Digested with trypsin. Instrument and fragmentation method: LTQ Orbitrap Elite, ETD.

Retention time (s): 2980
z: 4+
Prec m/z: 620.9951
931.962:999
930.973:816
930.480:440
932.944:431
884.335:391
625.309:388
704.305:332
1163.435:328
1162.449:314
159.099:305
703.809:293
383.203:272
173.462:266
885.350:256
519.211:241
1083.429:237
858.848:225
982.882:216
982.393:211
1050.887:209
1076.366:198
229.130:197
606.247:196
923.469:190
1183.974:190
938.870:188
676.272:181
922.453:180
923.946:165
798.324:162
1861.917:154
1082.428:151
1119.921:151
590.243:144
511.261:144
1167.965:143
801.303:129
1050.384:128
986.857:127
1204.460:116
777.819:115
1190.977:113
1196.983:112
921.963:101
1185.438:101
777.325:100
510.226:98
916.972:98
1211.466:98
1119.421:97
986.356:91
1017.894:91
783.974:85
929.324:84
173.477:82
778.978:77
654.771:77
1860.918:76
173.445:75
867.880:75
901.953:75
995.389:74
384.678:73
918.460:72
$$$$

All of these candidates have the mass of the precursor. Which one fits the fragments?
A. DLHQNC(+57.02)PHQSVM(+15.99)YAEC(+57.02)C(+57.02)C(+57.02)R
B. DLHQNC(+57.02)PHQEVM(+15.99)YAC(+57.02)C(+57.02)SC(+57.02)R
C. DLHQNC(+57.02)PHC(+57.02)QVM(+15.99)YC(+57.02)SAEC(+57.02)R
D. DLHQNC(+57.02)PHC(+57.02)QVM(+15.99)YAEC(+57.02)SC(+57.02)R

Answer: C
c and z ions that find a matching peak: 11 for A, 11 for B, 21 for C and 16 for D.

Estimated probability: 0.99
Peak labels: {"159.099": "z1", "383.203": "c3", "510.226": "c8++", "511.261": "c4", "519.211": "z4", "590.243": "c9++", "606.247": "z5", "625.309": "c5", "703.809": "c11++", "704.305": "c11++ M+1", "777.325": "c12++", "783.974": "z18+++", "858.848": "c13++", "929.324": "z7", "938.870": "c14++", "982.393": "c15++", "986.356": "z15++", "986.857": "z15++ M+1", "1017.894": "c16++", "1050.384": "z16++", "1050.887": "z16++ M+1", "1076.366": "z8", "1082.428": "c17++", "1162.449": "c18++"}